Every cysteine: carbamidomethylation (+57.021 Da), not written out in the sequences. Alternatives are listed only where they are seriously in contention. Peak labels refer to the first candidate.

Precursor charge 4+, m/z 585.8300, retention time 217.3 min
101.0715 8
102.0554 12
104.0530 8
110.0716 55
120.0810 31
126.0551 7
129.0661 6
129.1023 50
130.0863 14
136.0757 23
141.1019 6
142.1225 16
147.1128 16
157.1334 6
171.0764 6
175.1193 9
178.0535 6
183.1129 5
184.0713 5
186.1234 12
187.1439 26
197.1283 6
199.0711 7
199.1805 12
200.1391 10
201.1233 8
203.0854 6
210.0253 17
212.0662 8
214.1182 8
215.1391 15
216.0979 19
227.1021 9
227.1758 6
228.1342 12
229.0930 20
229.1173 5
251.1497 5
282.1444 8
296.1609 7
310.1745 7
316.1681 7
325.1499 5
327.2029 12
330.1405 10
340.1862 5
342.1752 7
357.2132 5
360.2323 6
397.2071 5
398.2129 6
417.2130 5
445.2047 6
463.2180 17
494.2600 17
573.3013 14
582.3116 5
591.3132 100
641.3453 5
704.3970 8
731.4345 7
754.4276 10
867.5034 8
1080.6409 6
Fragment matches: {"147.1128": "y1 +K", "310.1745": "y2 +Y", "397.2071": "y3 +S", "494.2600": "y4 +P", "591.3132": "y5 +P", "296.1609": "y5++", "704.3970": "y6 +I", "215.1391": "b2 +IT", "129.1023": "y1-H2O", "130.0863": "y1-NH3", "573.3013": "y5-H2O", "197.1283": "b2-H2O", "187.1439": "a2", "199.1805": "internal-LI-CO", "200.1391": "internal-NI-CO", "201.1233": "internal-IN[Deamidated]-CO", "216.0979": "internal-TN", "227.1758": "internal-LI", "228.1342": "internal-NI", "229.0930": "internal-NN", "229.1173": "internal-IN[Deamidated]", "251.1497": "internal-HI", "282.1444": "internal-PPS", "330.1405": "internal-TNN", "342.1752": "internal-NNI", "357.2132": "internal-IKD", "445.2047": "internal-PPSY", "110.0716": "immonium H", "120.0810": "immonium F", "136.0757": "immonium Y"}
Proposed peptide: ITNNIN[Deamidated]VLIKDLFHIPPSYK
P(correct): 0.35
Could also be: ITNN[Deamidated]INVLIKDLFHIPPSYK (prob. 0.30); ITN[Deamidated]NINVLIKDLFHIPPSYK (prob. 0.20)
Too few site-determining ions to place the modification firmly.
Protein match: Apoptosis inhibitor 5 (API5, Q9BZZ5) | Position in protein: 417-436

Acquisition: Sample species: Homo sapiens. Sample conditions: material: peripheral blood mononuclear cells; treatment: inflammatory stimulation; extract: nuclear proteins; method: Q Exactive LC-MS/MS. The sample was digested using trypsin. The data were collected using HCD fragmentation.